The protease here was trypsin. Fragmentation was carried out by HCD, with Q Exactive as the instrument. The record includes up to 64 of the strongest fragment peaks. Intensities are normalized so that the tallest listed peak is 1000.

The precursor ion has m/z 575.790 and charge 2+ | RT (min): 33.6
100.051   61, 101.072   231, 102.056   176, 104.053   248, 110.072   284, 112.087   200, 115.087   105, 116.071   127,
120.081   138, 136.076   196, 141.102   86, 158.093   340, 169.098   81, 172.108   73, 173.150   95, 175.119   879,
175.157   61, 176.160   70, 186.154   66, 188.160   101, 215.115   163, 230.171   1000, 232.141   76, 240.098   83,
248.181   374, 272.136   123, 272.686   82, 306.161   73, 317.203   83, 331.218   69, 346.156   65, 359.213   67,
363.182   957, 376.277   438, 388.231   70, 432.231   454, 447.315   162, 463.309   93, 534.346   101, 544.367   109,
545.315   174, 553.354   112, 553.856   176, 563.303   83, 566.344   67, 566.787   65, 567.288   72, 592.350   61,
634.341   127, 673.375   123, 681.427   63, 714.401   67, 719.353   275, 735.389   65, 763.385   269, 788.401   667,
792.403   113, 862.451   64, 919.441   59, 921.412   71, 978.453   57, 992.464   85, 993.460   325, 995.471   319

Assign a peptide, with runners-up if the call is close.
[TMT6plex]-SDLQDMGR (firm)

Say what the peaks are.
m/z 101.072: Q immonium
m/z 104.053: M immonium
m/z 112.087: R-NH3 immonium
m/z 158.093: y_1-NH3
m/z 175.119: y_1
m/z 215.115: y_2-NH3
m/z 230.171: whole tag
m/z 232.141: y_2
m/z 317.203: b_1
m/z 346.156: y_3-NH3
m/z 363.182: y_3
m/z 432.231: b_2
m/z 545.315: b_3
m/z 566.787: precursor-H2O++
m/z 567.288: precursor-H2O++ 13C
m/z 673.375: b_4
m/z 719.353: y_6
m/z 788.401: b_5
m/z 919.441: b_6
Further peaks fit a co-eluting peptide: [TMT6plex]-EGFAEVNR (2+, m/z 575.81): y_3 388.231, b_3 563.303, b_4 634.341, b_5 763.385, y_7 792.403, b_6 862.451